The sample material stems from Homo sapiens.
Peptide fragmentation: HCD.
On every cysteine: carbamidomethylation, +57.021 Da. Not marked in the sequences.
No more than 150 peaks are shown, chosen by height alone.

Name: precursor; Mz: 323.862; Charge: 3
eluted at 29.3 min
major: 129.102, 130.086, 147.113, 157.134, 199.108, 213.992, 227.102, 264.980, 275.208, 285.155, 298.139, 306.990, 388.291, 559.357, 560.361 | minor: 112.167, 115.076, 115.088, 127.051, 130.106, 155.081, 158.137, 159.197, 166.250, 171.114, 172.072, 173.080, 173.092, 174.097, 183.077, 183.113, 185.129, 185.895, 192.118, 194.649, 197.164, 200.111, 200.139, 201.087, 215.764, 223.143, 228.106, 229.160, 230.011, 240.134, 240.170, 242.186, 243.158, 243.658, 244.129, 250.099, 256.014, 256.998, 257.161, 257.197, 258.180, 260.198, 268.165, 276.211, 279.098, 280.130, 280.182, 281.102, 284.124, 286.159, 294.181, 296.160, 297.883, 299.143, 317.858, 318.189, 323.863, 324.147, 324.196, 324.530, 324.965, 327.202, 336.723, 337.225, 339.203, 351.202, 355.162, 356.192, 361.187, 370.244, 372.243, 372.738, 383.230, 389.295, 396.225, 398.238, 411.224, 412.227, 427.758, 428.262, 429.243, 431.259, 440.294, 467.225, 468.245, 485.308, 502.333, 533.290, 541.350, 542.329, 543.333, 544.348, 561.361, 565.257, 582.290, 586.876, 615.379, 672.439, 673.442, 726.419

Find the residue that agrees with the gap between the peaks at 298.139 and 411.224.
A residue mass of 113.084, that of leucine or isoleucine (L/I), matches the observed gap of 113.085.

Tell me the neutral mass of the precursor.
The m/z less the proton mass (1.00728), all multiplied by 3, is 968.564 Da.

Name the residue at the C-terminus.
The residue is lysine (K).

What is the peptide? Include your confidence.
PEALGNIKK [99%]

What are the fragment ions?
129.102 = y1-H2O | 130.086 = y1-NH3 | 130.106 = y1-H2O isotope | 147.113 = y1 | 157.134 = AL-CO internal | 158.137 = AL-CO internal isotope | 171.114 = LG internal | 172.072 = GN internal | 173.092 = EA-CO internal | 174.097 = EA-CO internal isotope | 183.077 = EA-H2O internal | 185.129 = AL internal | 194.649 = y3++ | 199.108 = a2 | 200.111 = a2 isotope | 201.087 = EA internal | 227.102 = b2 | 228.106 = b2 isotope | 242.186 = IK internal | 243.158 = y4-NH3++ | 243.658 = y4-NH3++ isotope | 257.197 = y2-H2O | 258.180 = y2-NH3 | 275.208 = y2 | 276.211 = y2 isotope | 280.130 = b3-H2O | 280.182 = y5++ | 285.155 = LGN internal | 286.159 = LGN internal isotope | 298.139 = b3 | 299.143 = b3 isotope | 317.858 = prec-H2O+++ | 318.189 = prec-NH3+++ | 323.863 = prec+++ | 324.196 = prec+++ isotope | 324.530 = prec+++ 2nd isotope | 336.723 = y6++ | 337.225 = y6++ isotope | 356.192 = ALGN internal | 372.243 = y7++ | 383.230 = a4 | 388.291 = y3 | 389.295 = y3 isotope | 398.238 = LGNI internal | 411.224 = b4 | 412.227 = b4 isotope | 427.758 = y8-H2O++ | 428.262 = y8-H2O++ isotope | 468.245 = b5 | 485.308 = y4-NH3 | 502.333 = y4 | 542.329 = y5-NH3 | 543.333 = y5-NH3 isotope | 559.357 = y5 | 560.361 = y5 isotope | 561.361 = y5 2nd isotope | 565.257 = b6-NH3 | 582.290 = b6 | 672.439 = y6 | 673.442 = y6 isotope

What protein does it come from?
Borealin (CDCA8, Q53HL2), residues 256 to 264.

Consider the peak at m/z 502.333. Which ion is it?
The peak at m/z 502.333 comes from y4, that is, the last 4 residues (NIKK), charge 1+.

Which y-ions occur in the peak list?
y1, y2, y3, y4, y5, y6 and y7.